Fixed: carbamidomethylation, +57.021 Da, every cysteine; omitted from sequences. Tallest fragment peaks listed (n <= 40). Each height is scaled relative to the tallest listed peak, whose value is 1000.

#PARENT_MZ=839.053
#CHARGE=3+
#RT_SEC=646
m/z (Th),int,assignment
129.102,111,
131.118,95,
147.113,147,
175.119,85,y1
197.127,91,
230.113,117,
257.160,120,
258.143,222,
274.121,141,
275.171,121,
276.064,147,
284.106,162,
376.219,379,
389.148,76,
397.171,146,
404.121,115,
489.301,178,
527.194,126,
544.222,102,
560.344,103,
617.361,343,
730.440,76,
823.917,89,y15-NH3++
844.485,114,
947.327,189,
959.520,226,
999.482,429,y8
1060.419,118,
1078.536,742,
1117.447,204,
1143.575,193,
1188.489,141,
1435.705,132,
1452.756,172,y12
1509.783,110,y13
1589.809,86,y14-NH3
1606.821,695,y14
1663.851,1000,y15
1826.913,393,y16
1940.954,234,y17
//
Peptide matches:
1. ETNDDNYGPGPSLRPPNVACWR (0.90)
Mods: only the fixed ones
Chemical formula: C107H159N33O36S
Calculated mass: 2514.1346 Da
Explained intensity: 39%
Measured neutral mass: 2514.137 Da

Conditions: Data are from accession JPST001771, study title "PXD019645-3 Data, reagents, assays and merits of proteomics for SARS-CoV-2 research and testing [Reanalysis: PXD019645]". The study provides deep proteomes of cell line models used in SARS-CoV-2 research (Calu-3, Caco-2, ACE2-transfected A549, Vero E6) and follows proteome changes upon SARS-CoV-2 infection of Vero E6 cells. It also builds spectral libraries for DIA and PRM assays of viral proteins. Experimental condition: material: cells. Proteins were proteolysed with trypsin. Which instrument? Orbitrap Fusion Lumos.